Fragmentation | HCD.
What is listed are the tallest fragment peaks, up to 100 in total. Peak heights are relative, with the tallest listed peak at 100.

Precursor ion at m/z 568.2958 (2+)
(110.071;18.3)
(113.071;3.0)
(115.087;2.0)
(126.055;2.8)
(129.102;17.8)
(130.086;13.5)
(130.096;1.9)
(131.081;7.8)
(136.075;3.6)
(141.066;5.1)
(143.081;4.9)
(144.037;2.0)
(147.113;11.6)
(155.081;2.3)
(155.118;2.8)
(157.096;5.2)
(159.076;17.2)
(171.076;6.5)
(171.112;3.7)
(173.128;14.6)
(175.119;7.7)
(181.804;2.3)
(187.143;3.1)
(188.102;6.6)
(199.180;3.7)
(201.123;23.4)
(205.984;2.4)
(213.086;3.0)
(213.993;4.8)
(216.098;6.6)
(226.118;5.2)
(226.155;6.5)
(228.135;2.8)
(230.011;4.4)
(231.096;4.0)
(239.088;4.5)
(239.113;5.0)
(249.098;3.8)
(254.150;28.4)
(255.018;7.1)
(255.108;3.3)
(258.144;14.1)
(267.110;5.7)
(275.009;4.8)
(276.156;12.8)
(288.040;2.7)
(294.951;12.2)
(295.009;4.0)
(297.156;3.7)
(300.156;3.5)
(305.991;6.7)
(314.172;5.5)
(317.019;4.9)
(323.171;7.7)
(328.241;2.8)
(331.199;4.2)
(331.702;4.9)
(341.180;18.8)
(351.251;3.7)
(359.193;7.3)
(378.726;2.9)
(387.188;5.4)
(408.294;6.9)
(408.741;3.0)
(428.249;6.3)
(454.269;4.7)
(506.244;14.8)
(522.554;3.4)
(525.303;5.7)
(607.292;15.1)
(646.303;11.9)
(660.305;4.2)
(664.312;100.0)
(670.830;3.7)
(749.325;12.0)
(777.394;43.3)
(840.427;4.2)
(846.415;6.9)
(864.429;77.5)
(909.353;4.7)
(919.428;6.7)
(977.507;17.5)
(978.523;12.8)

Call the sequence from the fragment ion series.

Precursor: m/z 568.2958; charge: 2+; neutral mass: 1134.577 Da.

y ions read from the C-terminal end; the starting point is water plus a proton (19.018):
y1 147.113: +128.095 = K
y2 276.156: +129.043 = E
y4 506.244: +230.088 = a gap consistent with E + T
y5 607.292: +101.048 = T
y6 664.312: +57.020 = G
y7 777.394: +113.082 = L/I
y8 864.429: +87.035 = S
y9 977.507: +113.078 = L/I
From: last y ion; to: whole peptide (MH+); difference: 158.08 = a gap consistent with A + S, or G + T

b series, N-terminal residue first, counted from a proton (1.007):
b2 159.076: +158.069 = a gap consistent with A + S, or G + T
b4 359.193: +200.117 = a gap consistent with L/I + S, or T + V

Partial sequence: [gap 158.069]LSLGT[gap 230.088]EK. Any L could be I.

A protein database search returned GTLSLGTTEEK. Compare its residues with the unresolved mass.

- GT: calculated 158.069, observed 158.069
- TE: calculated 230.090, observed 230.088
Peptide mass: 1134.577 Da (calculated).

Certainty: 99%
Assignments:
| m/z | ion |
|---|---|
| 129.102 | y1-H2O |
| 130.086 | y1-NH3 |
| 131.081 | a2 |
| 141.066 | b2-H2O |
| 147.113 | y1 |
| 159.076 | b2 |
| 171.112 | int. LG |
| 173.128 | int. LS-CO |
| 201.123 | int. LS |
| 213.086 | int. TE-H2O |
| 231.096 | int. TE |
| 254.150 | b3-H2O |
| 258.144 | y2-H2O |
| 276.156 | y2 |
| 331.199 | a4 |
| 341.180 | b4-H2O |
| 359.193 | b4 |
| 387.188 | y3-H2O |
| 454.269 | b5-H2O |
| 506.244 | y4 |
| 607.292 | y5 |
| 646.303 | y6-H2O |
| 664.312 | y6 |
| 777.394 | y7 |
| 846.415 | y8-H2O |
| 864.429 | y8 |
| 977.507 | y9 |